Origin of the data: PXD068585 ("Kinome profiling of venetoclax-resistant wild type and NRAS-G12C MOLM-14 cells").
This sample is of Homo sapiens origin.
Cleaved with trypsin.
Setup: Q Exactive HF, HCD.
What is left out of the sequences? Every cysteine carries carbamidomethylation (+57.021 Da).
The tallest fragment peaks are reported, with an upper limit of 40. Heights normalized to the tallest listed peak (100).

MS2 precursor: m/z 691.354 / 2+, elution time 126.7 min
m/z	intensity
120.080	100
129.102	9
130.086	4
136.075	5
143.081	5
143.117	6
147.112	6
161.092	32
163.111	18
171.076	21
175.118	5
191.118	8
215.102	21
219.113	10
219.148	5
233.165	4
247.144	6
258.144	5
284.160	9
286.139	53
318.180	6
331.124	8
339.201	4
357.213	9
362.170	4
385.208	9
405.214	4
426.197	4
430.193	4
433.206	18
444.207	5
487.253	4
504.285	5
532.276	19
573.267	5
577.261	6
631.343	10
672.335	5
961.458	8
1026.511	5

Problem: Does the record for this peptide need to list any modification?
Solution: No.

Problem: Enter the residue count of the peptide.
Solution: It has 14 residues.

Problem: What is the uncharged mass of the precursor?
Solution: 1380.693 Da, obtained as 2 × (m/z − 1.00728).

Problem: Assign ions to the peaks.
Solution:
161.092 → y2 +AA
215.102 → b2 +VD
286.139 → b3 +A
385.208 → b4 +V
532.276 → b5 +F
631.343 → b6 +V
961.458 → b10
143.081 → y2-H2O
258.144 → a3
357.213 → a4
191.118 → int FA-CO
219.113 → int FA
219.148 → int VF-CO
247.144 → int VF
318.180 → int AVF
331.124 → int GTGD
405.214 → int FVGT
433.206 → int DAVF
120.080 → Imm-F

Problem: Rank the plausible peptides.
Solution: VDAVFVGTGDLFAA
Assignment confidence: 99%

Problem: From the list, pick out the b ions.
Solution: b2, b3, b4, b5, b6 and b10.

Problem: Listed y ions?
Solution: y2.

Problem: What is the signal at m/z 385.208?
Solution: The m/z 385.208 peak is b4, meaning the first 4 residues (VDAV), charge 1+.

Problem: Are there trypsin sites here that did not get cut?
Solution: The peptide contains none.